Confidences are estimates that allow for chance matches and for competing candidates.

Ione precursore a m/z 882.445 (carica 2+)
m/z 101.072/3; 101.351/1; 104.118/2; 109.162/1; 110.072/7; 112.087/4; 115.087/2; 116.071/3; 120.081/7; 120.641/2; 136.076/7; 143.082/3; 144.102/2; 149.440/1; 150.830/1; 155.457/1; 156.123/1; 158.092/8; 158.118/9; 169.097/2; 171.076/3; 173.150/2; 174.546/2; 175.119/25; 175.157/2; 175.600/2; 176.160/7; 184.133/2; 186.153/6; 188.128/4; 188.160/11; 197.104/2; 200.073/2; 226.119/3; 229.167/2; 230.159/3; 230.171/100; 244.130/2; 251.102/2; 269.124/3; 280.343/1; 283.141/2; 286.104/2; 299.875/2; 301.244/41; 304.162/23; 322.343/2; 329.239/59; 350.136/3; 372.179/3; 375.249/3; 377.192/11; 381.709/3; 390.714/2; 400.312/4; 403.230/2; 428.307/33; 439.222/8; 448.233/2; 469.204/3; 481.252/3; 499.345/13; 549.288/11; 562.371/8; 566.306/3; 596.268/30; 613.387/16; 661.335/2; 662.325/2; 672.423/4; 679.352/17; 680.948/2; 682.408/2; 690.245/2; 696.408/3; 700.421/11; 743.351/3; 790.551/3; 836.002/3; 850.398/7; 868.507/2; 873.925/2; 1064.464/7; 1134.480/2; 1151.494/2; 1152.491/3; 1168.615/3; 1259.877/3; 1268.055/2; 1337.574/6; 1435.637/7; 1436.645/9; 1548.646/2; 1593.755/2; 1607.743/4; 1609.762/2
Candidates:
- (+229.16)-VVANSPANADYQ(+0.98)ER, 98%
Modified residues: a TMT 6/10/11-plex tag on the N-terminus and deamidation on Q12
Formula: C72[13C]4H119N20[15N]O27
Monoisotopic mass: 1762.8689 Da
Bond coverage: 9 of 13
Neutral mass: 1762.875 Da
Peaks accounted for: 175.119 (y1), 304.162 (y2), 596.268 (y4), 1064.464 (y9), 1151.494 (y10), 1435.637 (y13), 329.239 (b1), 428.307 (b2), 499.345 (b3), 613.387 (b4), 700.421 (b5), 868.507 (b7), 1168.615 (b10), 158.092 (y1-NH3), 1134.480 (y10-NH3), 682.408 (b5-H2O), 301.244 (a1), 400.312 (a2), 672.423 (a5), 873.925 (p-NH3++), 169.097 (internal PA), 283.141 (internal PAN), 350.136 (internal ADY), 469.204 (internal PANAD), 112.087 (immonium R-NH3), 136.076 (immonium Y), 230.171 (cleaved tag), 1152.491 (y10 isotope), 1436.645 (y13 isotope)

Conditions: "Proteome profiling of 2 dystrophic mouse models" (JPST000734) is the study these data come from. The biological material was derived from Mus musculus. Recorded for this sample: strain: C57BL/6 background; material: tibialis anterior muscle; health: mixed: healthy and Duchenne muscular dystrophy models; time: 80 weeks of age; multiplexed genotypes: wild type, mdx, mdx52 (3 mice each); fraction: IEF fraction 31. The digesting enzyme was trypsin. The instrument was Q Exactive, and the fragmentation method was HCD.